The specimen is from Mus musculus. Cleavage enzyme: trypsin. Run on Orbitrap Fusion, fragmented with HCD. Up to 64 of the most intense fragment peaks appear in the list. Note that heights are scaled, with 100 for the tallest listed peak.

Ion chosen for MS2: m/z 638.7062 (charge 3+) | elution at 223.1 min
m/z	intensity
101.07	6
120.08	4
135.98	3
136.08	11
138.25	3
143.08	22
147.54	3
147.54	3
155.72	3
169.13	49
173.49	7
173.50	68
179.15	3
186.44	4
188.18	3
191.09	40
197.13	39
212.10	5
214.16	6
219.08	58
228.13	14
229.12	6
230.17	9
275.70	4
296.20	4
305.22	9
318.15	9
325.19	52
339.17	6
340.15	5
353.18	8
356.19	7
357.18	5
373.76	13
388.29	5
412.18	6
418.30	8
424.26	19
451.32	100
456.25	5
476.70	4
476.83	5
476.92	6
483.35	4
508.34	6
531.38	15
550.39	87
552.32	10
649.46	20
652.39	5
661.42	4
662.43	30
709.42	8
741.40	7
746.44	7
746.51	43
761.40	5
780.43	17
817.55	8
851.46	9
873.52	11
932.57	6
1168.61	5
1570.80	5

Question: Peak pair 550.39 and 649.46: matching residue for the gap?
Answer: Difference 99.07, in line with valine (V) (residue mass 99.07).

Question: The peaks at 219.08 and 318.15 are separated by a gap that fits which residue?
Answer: The interval measures 99.07 and matches valine (V), residue mass 99.07.

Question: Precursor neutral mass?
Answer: The expression (m/z − 1.00728) × 3 evaluates to 1913.097 Da.

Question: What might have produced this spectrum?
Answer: SMVPVQVQLDAPVVK(+304.21)
Confidence: high

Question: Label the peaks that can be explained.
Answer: y1 (451.32), y2 (550.39), y2²⁺ (275.70), y3 (649.46), y4 (746.51), y4²⁺ (373.76), y5 (817.55), y6 (932.57), b2 (219.08), b3 (318.15), b7 (741.40), b11 (1168.61), a2 (191.09), int VP-CO (169.13), int VP (197.13), int VQ (228.13), int LD (229.12), int VPV (296.20), int PVQ (325.19), int QVQ (356.19), int QLD (357.18), int VPVQ (424.26), int VQLD (456.25), int PVQVQ (552.32), immonium Q (101.07), whole tag (305.22)